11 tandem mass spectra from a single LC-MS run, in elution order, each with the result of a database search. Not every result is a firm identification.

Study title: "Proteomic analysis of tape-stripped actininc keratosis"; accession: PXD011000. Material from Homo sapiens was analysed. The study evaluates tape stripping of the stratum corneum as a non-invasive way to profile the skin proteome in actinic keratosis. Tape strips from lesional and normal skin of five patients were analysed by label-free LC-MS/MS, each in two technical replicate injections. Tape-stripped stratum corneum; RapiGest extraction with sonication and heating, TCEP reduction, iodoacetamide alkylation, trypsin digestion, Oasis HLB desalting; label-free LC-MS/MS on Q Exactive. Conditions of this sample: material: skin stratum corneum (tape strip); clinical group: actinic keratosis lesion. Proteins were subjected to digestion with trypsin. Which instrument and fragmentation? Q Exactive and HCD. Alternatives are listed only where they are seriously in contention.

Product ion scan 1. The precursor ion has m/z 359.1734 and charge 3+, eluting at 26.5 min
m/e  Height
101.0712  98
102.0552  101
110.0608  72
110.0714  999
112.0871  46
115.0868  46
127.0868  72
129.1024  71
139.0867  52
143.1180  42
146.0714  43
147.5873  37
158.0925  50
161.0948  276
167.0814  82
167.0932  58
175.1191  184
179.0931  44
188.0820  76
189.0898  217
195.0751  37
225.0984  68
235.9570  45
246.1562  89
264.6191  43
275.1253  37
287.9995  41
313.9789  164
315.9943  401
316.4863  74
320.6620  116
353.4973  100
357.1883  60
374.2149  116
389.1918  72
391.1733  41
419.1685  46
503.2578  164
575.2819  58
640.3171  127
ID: [Delta:H(2)C(2)]-QGSHHEQAR
Confidence: more likely than not, 80%
Alternatives: none
Assignments: 101.0712: immonium Q | 102.0552: immonium E | 110.0714: immonium H | 112.0871: immonium R-NH3 | 127.0868: a1 | 158.0925: y1-NH3 | 175.1191: y1 | 195.0751: b2-NH3 | 225.0984: int(SH) | 246.1562: y2 | 275.1253: int(HH) | 320.6620: y5²⁺ | 353.4973: parent-NH3³⁺ | 357.1883: y3-NH3 | 374.2149: y3 | 389.1918: y6²⁺ | 419.1685: b4-NH3 | 503.2578: y4 | 640.3171: y5

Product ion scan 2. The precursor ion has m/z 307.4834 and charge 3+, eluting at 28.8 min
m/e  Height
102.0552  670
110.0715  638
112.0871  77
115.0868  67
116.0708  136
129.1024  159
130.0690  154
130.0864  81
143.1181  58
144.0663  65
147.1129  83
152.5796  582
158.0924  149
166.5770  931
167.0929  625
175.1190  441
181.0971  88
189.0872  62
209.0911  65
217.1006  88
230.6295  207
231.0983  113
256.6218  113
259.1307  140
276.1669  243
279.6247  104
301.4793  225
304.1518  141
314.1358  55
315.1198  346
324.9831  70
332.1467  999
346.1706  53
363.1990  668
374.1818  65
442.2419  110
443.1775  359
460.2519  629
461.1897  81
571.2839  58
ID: [Carbamidomethyl]-HHEPSTR
Confidence: more likely than not, 65%
Alternatives: HH[Carbamidomethyl]EPSTR, less likely, 5%
Assignments for the leading candidate: 102.0552: immonium E | 110.0715: immonium H | 112.0871: immonium R-NH3 | 158.0924: y1-NH3 | 166.5770: b2²⁺ | 167.0929: a1 | 175.1190: y1 | 189.0872: int(ST) | 230.6295: y4²⁺ | 231.0983: b3²⁺ | 276.1669: y2 | 279.6247: b4²⁺ | 301.4793: parent-H2O³⁺ | 304.1518: a2 | 314.1358: b2-H2O | 332.1467: b2 | 346.1706: y3-NH3 | 363.1990: y3 | 442.2419: y4-H2O | 443.1775: b3-H2O | 460.2519: y4 | 461.1897: b3 | 571.2839: y5-H2O

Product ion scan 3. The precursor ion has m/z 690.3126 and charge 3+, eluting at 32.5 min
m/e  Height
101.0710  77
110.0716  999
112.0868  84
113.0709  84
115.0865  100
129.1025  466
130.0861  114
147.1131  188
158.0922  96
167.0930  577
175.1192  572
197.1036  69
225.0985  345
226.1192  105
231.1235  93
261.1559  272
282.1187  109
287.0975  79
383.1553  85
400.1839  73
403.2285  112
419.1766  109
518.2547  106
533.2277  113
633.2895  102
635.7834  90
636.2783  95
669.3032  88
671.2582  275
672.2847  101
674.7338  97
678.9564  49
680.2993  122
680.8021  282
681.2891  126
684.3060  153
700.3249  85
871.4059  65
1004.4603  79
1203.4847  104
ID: [Carbamidomethyl]-HSHHDKHEDNKQEENK
Confidence: less likely, 20%
Alternatives: H[Carbamidomethyl]SHHDKHEDNKQEENK, less likely, 10%; HSH[Carbamidomethyl]HDKHEDNKQEENK, less likely, 5%
Assignments for the leading candidate: 101.0710: immonium Q | 110.0716: immonium H | 129.1025: y1-H2O | 130.0861: y1-NH3 | 147.1131: y1 | 167.0930: a1 | 197.1036: int(SH-CO) | 225.0985: int(SH) | 261.1559: y2 | 282.1187: b2 | 400.1839: b6²⁺ | 419.1766: b3 | 533.2277: b8²⁺ | 635.7834: y10²⁺ | 671.2582: b5 | 684.3060: parent-H2O³⁺ | 1004.4603: y8

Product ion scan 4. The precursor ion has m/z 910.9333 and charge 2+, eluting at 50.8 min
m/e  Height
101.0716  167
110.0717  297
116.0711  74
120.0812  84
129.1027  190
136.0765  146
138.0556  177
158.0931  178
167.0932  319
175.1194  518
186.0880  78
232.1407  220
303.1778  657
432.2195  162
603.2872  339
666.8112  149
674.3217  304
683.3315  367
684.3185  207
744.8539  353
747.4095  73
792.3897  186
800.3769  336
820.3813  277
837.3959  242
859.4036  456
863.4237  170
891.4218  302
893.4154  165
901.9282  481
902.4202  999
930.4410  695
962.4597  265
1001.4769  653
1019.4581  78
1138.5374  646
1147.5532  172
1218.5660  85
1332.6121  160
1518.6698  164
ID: none found

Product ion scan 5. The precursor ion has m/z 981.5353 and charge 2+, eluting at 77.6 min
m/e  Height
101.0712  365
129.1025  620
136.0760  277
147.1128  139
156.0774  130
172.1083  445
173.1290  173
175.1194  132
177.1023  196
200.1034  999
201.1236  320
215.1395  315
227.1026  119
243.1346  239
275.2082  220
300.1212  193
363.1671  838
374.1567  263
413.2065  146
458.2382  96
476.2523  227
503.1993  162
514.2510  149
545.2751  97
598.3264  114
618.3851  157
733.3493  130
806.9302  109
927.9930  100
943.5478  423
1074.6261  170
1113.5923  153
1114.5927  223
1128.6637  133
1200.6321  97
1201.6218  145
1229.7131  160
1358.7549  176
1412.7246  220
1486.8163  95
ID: [Carbamidomethyl]-AAYLQETGKPLDETLKK
Confidence: more likely than not, 70%
Alternatives: none
Assignments: 101.0712: a1 | 129.1025: y1-H2O | 136.0760: immonium Y | 147.1128: y1 | 172.1083: a2 | 200.1034: b2 | 215.1395: int(TL) | 275.2082: y2 | 363.1671: b3 | 458.2382: b4-H2O | 476.2523: b4 | 618.3851: y5 | 733.3493: b6 | 943.5478: y8 | 1128.6637: y10 | 1229.7131: y11 | 1358.7549: y12 | 1486.8163: y13

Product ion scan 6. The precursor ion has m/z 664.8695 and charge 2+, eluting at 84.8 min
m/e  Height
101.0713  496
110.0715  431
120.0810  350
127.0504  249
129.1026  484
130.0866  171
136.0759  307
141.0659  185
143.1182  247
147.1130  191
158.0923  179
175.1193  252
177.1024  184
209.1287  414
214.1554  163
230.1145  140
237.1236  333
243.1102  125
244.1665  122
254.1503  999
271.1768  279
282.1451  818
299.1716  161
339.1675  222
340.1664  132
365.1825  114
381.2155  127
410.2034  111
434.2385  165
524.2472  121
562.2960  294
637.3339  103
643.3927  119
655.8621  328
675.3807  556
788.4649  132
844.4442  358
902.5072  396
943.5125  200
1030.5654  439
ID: unassigned

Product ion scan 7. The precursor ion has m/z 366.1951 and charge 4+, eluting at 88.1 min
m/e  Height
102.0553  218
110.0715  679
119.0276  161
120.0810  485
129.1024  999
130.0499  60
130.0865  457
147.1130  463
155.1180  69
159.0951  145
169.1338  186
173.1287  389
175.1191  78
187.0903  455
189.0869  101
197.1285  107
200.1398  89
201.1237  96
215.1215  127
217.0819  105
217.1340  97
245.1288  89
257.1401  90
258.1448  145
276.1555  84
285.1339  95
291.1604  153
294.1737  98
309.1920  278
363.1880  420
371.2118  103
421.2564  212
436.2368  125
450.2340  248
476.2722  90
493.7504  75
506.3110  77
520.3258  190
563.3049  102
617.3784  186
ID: no peptide assigned

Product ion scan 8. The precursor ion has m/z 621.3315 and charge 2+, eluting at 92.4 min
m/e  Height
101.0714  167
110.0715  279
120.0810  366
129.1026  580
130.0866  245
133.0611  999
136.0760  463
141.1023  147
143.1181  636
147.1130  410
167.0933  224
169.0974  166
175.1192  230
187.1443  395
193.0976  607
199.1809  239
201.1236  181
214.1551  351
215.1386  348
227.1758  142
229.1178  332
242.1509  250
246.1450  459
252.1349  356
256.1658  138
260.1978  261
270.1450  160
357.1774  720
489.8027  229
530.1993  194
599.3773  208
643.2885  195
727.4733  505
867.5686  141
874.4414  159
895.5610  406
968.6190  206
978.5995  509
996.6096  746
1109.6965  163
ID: [Carbamidomethyl]-YDGHLPIEIK
Confidence: less likely, 25%
Alternatives: YDGH[Carbamidomethyl]LPIEIK, less likely, 15%
Assignments for the leading candidate: 110.0715: immonium H | 129.1026: y1-H2O | 130.0866: y1-NH3 | 136.0760: immonium Y | 147.1130: y1 | 193.0976: a1 | 260.1978: y2 | 530.1993: b4 | 599.3773: y5 | 643.2885: b5

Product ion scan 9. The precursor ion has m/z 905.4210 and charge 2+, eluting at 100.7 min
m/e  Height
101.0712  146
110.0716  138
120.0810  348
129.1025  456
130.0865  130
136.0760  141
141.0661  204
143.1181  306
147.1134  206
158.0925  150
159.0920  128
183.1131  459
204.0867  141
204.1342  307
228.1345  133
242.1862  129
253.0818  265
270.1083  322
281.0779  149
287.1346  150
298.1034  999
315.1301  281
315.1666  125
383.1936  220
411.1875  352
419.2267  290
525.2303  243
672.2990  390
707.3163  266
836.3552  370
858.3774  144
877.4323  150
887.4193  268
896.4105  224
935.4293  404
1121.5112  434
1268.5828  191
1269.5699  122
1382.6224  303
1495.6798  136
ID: QE[Carbamidomethyl]INFWVEC[Carbamidomethyl]QSQGK
Confidence: more likely than not, 70%
Alternatives: none
Assignments: 101.0712: a1 | 120.0810: immonium F | 129.1025: y1-H2O | 130.0865: y1-NH3 | 147.1134: y1 | 159.0920: immonium W | 204.1342: y2 | 228.1345: int(IN) | 287.1346: a2 | 298.1034: b2-NH3 | 315.1301: b2 | 315.1666: y3-NH3 | 411.1875: b3-NH3 | 419.2267: y4 | 525.2303: b4-NH3 | 672.2990: b5-NH3 | 707.3163: y6 | 836.3552: y7 | 858.3774: b6-NH3 | 896.4105: parent-H2O²⁺ | 935.4293: y8 | 1121.5112: y9 | 1268.5828: y10 | 1382.6224: y11

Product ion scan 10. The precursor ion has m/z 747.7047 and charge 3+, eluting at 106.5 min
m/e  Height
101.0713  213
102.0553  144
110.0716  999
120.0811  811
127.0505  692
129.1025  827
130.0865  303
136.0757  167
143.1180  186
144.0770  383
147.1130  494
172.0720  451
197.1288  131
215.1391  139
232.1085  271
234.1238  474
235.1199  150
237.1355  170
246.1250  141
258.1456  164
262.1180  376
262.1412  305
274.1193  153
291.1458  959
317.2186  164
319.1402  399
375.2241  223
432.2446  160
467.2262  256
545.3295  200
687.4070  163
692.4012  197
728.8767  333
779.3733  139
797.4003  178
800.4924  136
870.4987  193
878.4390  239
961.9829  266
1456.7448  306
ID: [Carbamidomethyl]-NFTEVHPDYGSHIQALLDK
Confidence: highly likely, 90%
Alternatives: none
Assignments: 101.0713: immonium Q | 102.0553: immonium E | 110.0716: immonium H | 120.0811: immonium F | 129.1025: y1-H2O | 130.0865: y1-NH3 | 136.0757: immonium Y | 144.0770: a1 | 147.1130: y1 | 172.0720: b1 | 235.1199: int(HP) | 237.1355: int(VH) | 262.1412: y2 | 291.1458: a2 | 319.1402: b2 | 375.2241: y3 | 467.2262: int(TEVH) | 687.4070: y6 | 728.8767: y13²⁺ | 797.4003: y14²⁺ | 800.4924: y7 | 961.9829: y17²⁺ | 1456.7448: y13

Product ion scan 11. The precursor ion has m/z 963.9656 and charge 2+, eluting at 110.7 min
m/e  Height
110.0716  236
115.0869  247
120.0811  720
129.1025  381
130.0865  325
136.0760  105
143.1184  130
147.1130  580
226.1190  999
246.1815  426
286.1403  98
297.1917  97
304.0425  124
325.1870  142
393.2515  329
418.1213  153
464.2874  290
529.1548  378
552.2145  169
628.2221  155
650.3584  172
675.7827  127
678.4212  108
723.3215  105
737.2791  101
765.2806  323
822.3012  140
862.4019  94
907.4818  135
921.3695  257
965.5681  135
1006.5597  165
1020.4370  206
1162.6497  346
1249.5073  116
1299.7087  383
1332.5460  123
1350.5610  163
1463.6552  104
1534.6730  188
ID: C[Pyro-carbamidomethyl]C[Carbamidomethyl]PQVHGVVNDTIAFVK
Confidence: highly likely, 90%
Alternatives: none
Assignments: 110.0716: immonium H | 120.0811: immonium F | 129.1025: y1-H2O | 130.0865: y1-NH3 | 147.1130: y1 | 226.1190: int(PQ) | 246.1815: y2 | 304.0425: b2 | 325.1870: int(PQV) | 393.2515: y3 | 464.2874: y4 | 529.1548: b4 | 628.2221: b5 | 650.3584: y12²⁺ | 675.7827: b12²⁺ | 678.4212: y6 | 723.3215: b13-H2O²⁺ | 765.2806: b6 | 822.3012: b7 | 907.4818: y8 | 921.3695: b8 | 1006.5597: y9 | 1020.4370: b9 | 1162.6497: y11 | 1249.5073: b11 | 1299.7087: y12 | 1332.5460: b12-H2O | 1350.5610: b12 | 1463.6552: b13 | 1534.6730: b14